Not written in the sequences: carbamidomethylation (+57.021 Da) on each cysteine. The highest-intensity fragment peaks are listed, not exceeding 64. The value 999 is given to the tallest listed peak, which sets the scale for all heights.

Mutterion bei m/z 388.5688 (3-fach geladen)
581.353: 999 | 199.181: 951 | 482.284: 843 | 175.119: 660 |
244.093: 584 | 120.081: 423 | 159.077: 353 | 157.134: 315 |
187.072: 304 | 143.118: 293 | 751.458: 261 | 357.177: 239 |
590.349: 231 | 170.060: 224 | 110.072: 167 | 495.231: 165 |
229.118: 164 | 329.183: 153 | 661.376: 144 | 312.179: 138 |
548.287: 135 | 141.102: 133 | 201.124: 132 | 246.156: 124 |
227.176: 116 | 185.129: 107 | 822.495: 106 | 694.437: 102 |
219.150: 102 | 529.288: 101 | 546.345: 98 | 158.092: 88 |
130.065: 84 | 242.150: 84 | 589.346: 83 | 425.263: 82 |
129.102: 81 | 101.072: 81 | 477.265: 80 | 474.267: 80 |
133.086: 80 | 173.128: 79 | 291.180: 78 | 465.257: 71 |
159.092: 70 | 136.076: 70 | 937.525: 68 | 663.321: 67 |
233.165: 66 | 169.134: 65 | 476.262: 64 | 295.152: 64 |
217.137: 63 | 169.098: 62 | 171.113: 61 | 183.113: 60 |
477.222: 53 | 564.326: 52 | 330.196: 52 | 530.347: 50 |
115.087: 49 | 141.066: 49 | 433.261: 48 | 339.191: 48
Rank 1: LIDAGIVGLHR
Posterior probability: 99%
Could also be: none
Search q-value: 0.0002
Measured neutral mass: 1162.685 Da
Order not shown by the fragments: none
What each peak is:
581.35  y5
199.18  a2
482.28  y4
175.12  y1
244.09  int DAG
159.08  int DA-CO
187.07  int DA
143.12  int GI-CO
751.46  y7
357.18  int IDAG
110.07  imm H
229.12  int ID
312.18  y2
201.12  int ID-CO
227.18  b2
822.50  y8
694.44  y6
158.09  y1-NH3
242.15  int AGI
425.26  y3
291.18  y5++
465.26  y4-NH3
937.53  y9
295.15  y2-NH3
171.11  int GI
564.33  y5-NH3

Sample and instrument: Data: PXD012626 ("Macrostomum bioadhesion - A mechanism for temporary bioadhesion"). Taxonomy: Macrostomum lignano. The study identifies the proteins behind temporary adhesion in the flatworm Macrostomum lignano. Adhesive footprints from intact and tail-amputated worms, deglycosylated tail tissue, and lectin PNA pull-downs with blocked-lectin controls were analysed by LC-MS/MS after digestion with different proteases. Peptides were generated by digestion with trypsin. Instrument used: Q Exactive. Fragmentation used: HCD.